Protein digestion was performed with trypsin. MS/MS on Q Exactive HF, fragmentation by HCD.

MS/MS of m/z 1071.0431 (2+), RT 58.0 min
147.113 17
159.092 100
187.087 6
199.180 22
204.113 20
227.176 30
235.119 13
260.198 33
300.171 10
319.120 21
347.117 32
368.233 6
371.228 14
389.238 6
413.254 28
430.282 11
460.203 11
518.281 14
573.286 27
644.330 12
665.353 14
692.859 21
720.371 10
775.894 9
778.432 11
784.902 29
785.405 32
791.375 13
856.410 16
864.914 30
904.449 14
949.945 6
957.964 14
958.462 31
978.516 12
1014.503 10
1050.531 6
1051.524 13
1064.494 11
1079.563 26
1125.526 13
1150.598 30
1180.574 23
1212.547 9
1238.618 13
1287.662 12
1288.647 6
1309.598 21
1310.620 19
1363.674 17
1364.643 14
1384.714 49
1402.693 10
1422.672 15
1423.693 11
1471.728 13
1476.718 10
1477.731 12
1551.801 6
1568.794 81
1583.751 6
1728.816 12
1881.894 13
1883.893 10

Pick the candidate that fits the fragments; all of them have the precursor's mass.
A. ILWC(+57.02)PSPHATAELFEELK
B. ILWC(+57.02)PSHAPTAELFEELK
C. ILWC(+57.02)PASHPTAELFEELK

Candidate A. Per candidate, the matched b and y ions number 25 for A, 22 for B and 20 for C.

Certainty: 99%
Ions assigned: y1 147.113, W immonium 159.092, a2 199.180, b2 227.176, internal-PH 235.119, y2 260.198, internal-LW 300.171, internal-WC(+57.02)-CO 319.120, internal-WC(+57.02) 347.117, y3-H2O 371.228, y3 389.238, b3 413.254, internal-LWC(+57.02) 460.203, y4 518.281, b4 573.286, y11++ 644.330, y5 665.353, y12++ 692.859, y14-H2O++ 775.894, y6 778.432, y14++ 784.902, y14++ M+1 785.405, y15-NH3++ 856.410, y15++ 864.914, y16++ 957.964, y16++ M+1 958.462, y8 978.516, y17++ 1014.503, y9 1079.563, y10 1150.598, y11 1287.662, y12 1384.714, y13 1471.728, b13 1476.718, b13 M+1 1477.731, y14 1568.794, y15 1728.816, b16 1881.894